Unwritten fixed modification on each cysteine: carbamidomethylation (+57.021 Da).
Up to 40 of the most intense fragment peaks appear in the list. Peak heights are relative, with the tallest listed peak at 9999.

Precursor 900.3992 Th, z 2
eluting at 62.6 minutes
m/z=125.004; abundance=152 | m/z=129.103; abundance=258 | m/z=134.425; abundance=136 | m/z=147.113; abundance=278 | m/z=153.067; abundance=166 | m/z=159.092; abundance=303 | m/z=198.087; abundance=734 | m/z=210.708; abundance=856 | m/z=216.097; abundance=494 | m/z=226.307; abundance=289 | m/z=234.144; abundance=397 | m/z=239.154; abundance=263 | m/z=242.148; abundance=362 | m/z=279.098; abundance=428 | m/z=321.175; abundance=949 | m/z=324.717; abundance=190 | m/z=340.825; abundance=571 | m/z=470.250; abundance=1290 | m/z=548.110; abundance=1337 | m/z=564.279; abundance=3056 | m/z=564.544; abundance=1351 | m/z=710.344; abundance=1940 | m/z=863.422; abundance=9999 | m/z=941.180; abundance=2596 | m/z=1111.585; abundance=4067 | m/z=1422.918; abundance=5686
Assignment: GSAADYDAWGLEGWSSK, probability 0.90
Modified residues: none
Calculated mass: 1798.7798 Da
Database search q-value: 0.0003
Protein: Fatty acid photodecarboxylase, chloroplastic (FAP, A8JHB7)
Position in protein: 140-156
Precursor neutral mass: 1798.784 Da
Residues whose order the peaks leave open: G1-A3, A4-W9, G10-E12, G13-W14
Explained peaks:
863.422: y(8)
564.279: y(5)
321.175: y(3)
198.087: b(3)-H2O
216.097: b(3)
279.098: int(DY)
234.144: y(2)
159.092: W immonium
147.113: y(1)
129.103: y(1)-H2O

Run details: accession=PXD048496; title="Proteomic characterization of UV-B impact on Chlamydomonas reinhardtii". Sample from Chlamydomonas reinhardtii. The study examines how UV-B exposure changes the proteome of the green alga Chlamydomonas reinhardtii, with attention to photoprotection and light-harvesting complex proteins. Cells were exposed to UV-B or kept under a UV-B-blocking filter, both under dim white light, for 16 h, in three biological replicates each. Conditions of this sample: material: cells, membrane-enriched pellet; treatment: UV-B; time: 16 h; medium: High Salt Medium. The proteins underwent trypsin digestion. The peptides were measured on Q Exactive HF.